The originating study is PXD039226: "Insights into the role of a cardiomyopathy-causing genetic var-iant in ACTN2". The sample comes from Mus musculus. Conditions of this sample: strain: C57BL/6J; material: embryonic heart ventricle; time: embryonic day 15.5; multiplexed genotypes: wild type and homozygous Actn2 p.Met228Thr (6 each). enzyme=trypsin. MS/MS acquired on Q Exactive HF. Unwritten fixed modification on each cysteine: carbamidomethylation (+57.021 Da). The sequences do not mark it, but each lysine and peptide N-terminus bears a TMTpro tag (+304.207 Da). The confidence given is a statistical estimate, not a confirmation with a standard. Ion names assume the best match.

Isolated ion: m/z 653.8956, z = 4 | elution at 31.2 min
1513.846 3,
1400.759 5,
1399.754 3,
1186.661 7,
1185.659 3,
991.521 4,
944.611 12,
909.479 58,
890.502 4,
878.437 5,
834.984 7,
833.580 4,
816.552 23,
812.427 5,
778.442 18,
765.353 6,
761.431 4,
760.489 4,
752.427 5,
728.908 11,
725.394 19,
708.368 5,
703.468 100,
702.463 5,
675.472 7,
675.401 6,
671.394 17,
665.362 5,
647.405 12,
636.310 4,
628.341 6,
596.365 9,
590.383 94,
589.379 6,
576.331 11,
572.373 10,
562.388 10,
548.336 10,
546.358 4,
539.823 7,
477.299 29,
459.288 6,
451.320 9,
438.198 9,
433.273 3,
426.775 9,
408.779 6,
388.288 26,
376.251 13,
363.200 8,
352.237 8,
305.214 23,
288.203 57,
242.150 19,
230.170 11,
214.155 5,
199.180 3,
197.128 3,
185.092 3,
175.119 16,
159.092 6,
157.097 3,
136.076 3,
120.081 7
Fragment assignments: y1 175.12 | y2 288.20 | y5 628.34 | y6 725.39 | y6++ 363.20 | y7 812.43 | y8 909.48 | y9++ 671.39 | y10++ 728.91 | y11++ 778.44 | y12++ 834.98 | b1 376.25 | b2 477.30 | b3 590.38 | b4 703.47 | b5 816.55 | b6 944.61 | y6-NH3 708.37 | y13-NH3++ 890.50 | b2-H2O 459.29 | b3-H2O 572.37 | a3 562.39 | a4 675.47 | int PS-CO 157.10 | int PS 185.09 | int LQ-CO 214.16 | int LQ 242.15 | int PPQD 438.20 | int DK 548.34 | int VDK 647.41 | int IVDK 760.49 | cleaved tag 305.21
Likeliest peptide: ATLILQIVDKPSPPQDIR
Conf.: very high, 99%
Modified residues: only the fixed ones; Calculated mass: 2611.5558 Da; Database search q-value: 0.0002; Order taken from the database: P14-D16